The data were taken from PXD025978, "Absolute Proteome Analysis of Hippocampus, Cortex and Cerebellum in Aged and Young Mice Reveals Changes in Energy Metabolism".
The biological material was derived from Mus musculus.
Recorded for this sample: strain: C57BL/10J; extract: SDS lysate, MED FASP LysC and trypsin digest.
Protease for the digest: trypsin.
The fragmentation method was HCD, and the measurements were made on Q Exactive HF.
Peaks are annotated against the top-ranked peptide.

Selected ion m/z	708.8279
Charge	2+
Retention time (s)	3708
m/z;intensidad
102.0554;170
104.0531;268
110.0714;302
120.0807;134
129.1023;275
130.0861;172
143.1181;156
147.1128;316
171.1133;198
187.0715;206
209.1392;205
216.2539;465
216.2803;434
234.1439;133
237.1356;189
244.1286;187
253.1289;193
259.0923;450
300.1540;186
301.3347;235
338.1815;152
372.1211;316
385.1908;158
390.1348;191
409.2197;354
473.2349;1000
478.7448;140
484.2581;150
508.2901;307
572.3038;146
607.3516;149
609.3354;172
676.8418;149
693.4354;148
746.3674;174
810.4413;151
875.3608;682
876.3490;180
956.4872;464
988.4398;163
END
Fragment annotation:
a1: 102.0554
M immonium: 104.0531
y1-H2O: 129.1023
y1-NH3: 130.0861
y1: 147.1128
b2: 259.0923
b3-H2O: 372.1211
internal PGMV: 385.1908
b3: 390.1348
y5: 473.2349
y10++: 478.7448
internal PGMVV: 484.2581
y6: 572.3038
y10: 956.4872
Likeliest peptide: EEMAPGMVVPGDGK
How sure: fairly confident, 90%
PTMs: none; Bond coverage: 6 of 13; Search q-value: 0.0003; Protein match: Eukaryotic translation initiation factor 4E transporter (Eif4enif1, Q9EST3); Taxon: Mus musculus; Precursor neutral mass: 1415.641 Da; Residues the ladder does not order: P5-V8, P10-G13